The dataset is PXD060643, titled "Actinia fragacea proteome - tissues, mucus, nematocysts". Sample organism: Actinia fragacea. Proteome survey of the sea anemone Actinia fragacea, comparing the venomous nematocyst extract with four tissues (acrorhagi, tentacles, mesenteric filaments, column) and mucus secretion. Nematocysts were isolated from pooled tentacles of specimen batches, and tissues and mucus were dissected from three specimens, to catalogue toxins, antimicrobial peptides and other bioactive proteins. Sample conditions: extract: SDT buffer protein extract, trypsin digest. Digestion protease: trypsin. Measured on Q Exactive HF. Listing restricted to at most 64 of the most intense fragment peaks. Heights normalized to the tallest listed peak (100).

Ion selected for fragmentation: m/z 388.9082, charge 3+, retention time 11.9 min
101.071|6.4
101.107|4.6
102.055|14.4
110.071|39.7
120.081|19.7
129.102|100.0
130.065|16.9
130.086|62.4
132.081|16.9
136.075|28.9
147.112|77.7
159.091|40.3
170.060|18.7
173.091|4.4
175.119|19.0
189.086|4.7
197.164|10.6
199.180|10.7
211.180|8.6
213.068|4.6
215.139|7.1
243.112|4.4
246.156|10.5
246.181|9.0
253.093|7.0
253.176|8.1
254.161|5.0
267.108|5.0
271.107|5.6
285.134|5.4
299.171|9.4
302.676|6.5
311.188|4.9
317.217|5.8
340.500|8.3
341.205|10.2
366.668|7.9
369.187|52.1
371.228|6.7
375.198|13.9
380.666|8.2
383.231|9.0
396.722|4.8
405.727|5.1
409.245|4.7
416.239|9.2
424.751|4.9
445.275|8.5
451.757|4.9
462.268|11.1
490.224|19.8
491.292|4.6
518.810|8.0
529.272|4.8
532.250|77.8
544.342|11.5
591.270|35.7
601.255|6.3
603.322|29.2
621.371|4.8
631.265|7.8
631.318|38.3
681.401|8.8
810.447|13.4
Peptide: KIIEHVQAVK (near certain, 99%)
Modified residues: none; Chemical formula: C53H93N15O14; Monoisotopic mass: 1163.7026 Da; Error: +0.1 ppm; Share of listed intensity explained: 44%; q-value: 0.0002; Precursor neutral mass: 1163.703 Da
Annotated peaks:
* 129.102 = y(1)-H2O
* 147.112 = y(1)
* 130.086 = y(1)-NH3
* 110.071 = imm(H)
* 102.055 = imm(E)
* 810.447 = y(7)
* 544.342 = y(5)
* 462.268 = y(8)++
* 341.205 = y(6)++
* 299.171 = int. VQA
* 416.239 = b(7)-NH3++
* 246.181 = y(2)
* 383.231 = precursor-NH3+++
* 681.401 = y(6)
* 445.275 = y(4)
* 518.810 = y(9)++
* 302.676 = b(5)-NH3++
* 101.071 = imm(Q)
* 317.217 = y(3)
* 405.727 = y(7)++
* 424.751 = b(7)++
* 311.188 = b(5)++
* 451.757 = b(8)-NH3++
* 396.722 = y(7)-H2O++
* 621.371 = b(5)
* 101.107 = a(1)